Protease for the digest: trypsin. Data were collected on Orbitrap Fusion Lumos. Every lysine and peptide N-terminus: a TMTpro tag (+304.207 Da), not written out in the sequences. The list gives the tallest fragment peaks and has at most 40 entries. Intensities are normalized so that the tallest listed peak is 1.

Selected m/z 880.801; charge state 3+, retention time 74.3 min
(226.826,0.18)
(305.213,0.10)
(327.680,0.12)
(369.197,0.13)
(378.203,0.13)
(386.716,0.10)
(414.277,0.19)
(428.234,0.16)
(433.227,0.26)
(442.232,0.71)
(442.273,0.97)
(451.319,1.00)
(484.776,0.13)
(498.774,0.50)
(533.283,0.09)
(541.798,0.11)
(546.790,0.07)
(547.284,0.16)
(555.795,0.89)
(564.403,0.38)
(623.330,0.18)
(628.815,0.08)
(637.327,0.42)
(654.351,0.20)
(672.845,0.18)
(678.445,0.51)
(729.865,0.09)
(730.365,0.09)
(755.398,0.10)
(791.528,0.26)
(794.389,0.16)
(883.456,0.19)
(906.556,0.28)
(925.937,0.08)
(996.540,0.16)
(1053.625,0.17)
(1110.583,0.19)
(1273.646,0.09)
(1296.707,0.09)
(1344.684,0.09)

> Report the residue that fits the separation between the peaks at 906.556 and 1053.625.
Taking the difference yields 147.069, in agreement with phenylalanine (F), residue mass 147.068.

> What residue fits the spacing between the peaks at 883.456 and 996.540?
Difference 113.084, in line with leucine or isoleucine (L/I) (residue mass 113.084).

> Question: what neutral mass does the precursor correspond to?
A neutral mass of 2639.381 Da follows from (m/z − 1.00728) × 3.

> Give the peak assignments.
451.319 y1 | 442.273 b1 | 555.795 b7^2+ | 442.232 b5^2+ | 678.445 y3 | 498.774 b6^2+ | 637.327 b8^2+ | 564.403 y2 | 906.556 y5 | 791.528 y4 | 433.227 b5-18^2+ | 654.351 b3 | 1110.583 b7 | 414.277 a1 | 883.456 b5 | 672.845 b9^2+ | 1053.625 y6 | 996.540 b6 | 794.389 b11^2+ | 547.284 b7-17^2+ | 369.197 b4-18^2+ | 378.203 b4^2+ | 327.680 b3^2+ | 305.213 intact tag | 755.398 b4 | 1344.684 b9 | 1273.646 b8 | 730.365 b10^2+ M+1 | 729.865 b10^2+ | 1296.707 y8 | 628.815 b8-17^2+ | 546.790 b7-18^2+

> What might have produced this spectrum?
HPDTQLNYANEFDLNIK
Match confidence: very strong, 99%

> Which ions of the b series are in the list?
b1, b3, b4, b5, b6, b7, b8, b9, b10 and b11.

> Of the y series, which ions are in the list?
y1, y2, y3, y4, y5, y6 and y8.

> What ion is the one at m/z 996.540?
mz=996.540; ion=b6; description=the first 6 residues (HPDTQL), charge 1+